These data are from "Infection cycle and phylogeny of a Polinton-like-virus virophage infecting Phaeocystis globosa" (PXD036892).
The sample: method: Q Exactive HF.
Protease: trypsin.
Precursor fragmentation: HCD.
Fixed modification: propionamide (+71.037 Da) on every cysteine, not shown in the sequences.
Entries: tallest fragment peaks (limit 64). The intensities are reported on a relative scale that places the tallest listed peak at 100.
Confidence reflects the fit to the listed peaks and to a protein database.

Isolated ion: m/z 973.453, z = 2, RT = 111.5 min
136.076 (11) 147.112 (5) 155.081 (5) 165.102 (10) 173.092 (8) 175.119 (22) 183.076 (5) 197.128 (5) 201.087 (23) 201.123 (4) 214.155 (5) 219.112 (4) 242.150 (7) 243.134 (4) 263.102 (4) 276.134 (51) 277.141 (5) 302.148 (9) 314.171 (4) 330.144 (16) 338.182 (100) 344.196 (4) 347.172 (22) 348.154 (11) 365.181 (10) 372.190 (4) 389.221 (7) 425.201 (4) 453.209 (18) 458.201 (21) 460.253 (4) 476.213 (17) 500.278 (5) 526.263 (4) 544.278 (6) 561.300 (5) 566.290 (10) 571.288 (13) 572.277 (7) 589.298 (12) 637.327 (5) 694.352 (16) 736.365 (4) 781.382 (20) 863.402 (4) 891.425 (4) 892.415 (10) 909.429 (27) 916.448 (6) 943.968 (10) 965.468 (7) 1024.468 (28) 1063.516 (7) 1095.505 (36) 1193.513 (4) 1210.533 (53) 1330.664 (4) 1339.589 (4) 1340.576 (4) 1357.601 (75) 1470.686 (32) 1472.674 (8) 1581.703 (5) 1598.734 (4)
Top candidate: unassigned